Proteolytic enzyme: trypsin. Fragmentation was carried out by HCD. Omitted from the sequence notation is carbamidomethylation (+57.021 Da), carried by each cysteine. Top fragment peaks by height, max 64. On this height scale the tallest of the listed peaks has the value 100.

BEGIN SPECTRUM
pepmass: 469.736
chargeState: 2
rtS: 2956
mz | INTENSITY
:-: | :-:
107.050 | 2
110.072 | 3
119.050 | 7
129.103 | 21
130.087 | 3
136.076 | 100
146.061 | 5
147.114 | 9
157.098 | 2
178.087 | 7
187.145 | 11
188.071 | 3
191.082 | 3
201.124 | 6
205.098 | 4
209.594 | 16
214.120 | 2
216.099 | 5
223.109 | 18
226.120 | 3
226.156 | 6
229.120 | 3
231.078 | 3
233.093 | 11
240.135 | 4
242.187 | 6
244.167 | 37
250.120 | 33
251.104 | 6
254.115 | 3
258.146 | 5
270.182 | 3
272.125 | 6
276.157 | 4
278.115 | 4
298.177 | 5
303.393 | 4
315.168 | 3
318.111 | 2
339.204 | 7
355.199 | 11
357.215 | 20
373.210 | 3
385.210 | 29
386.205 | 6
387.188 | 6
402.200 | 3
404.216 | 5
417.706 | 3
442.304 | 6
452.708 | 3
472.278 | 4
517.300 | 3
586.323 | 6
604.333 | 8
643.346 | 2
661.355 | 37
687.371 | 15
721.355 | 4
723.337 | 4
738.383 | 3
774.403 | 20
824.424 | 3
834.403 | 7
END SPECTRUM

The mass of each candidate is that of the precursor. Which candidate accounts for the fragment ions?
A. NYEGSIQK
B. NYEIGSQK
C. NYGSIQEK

C, peptide NYGSIQEK. Ion matches (b and y): 4 for A, 4 for B and 8 for C.

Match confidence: confident, 99%
Fragment assignments:
y1-H2O: 129.103
y1-NH3: 130.087
immonium Y: 136.076
y1: 147.114
a2: 250.120
y2-H2O: 258.146
y2: 276.157
b2: 278.115
b3-NH3: 318.111
y3-H2O: 386.205
y3-NH3: 387.188
y3: 404.216
y4: 517.300
y5-H2O: 586.323
y5: 604.333
y6-H2O: 643.346
y6: 661.355
y7: 824.424